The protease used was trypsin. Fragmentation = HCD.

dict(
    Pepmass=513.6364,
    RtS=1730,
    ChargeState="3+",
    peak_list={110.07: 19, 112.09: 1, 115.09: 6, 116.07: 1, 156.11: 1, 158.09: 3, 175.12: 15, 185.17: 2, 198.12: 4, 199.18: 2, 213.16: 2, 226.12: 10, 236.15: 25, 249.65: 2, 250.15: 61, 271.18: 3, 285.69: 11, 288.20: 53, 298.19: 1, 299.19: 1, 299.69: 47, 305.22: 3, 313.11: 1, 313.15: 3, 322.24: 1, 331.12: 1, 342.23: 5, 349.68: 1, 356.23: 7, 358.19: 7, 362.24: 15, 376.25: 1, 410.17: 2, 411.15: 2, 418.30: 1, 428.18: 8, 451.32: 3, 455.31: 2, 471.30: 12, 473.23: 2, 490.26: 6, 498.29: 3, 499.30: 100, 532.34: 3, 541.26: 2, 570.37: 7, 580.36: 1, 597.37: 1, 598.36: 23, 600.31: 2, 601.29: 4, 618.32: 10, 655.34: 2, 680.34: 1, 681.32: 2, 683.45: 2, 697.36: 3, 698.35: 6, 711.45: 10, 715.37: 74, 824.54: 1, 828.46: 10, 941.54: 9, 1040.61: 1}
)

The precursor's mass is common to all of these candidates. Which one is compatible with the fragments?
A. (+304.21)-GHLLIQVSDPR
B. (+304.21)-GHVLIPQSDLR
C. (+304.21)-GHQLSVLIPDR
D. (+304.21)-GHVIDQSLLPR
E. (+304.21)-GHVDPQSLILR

Answer: B ((+304.21)-GHVLIPQSDLR). Matching b and y ions: 5 for A, 17 for B, 5 for C, 11 for D and 9 for E.

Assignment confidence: 0.99
Peak assignments:
ion	m/z
b2	499.30
y6	715.37
b2++	250.15
y2	288.20
b3++	299.69
b3	598.36
imm H	110.07
b1	362.24
y1	175.12
a2	471.30
b4	711.45
y7	828.46
y5	618.32
internal-PQ	226.12
y8	941.54
internal-PQSD	428.18
b4++	356.23
y6++	358.19
a3	570.37
y4	490.26
y6-NH3	698.35
y5-NH3	601.29
internal-PQ-CO	198.12
y2-NH3	271.18
y6-H2O	697.36
y1-NH3	158.09
cleaved tag	305.22
internal-PQS	313.15
internal-PQSDL	541.26
a4	683.45
internal-VL	213.16
internal-VL-CO	185.17
y5-H2O	600.31
y4-NH3	473.23
internal-QSD	331.12
y9	1040.61
imm R-NH3	112.09
b5	824.54
y6-NH3++	349.68
internal-QSD-H2O	313.11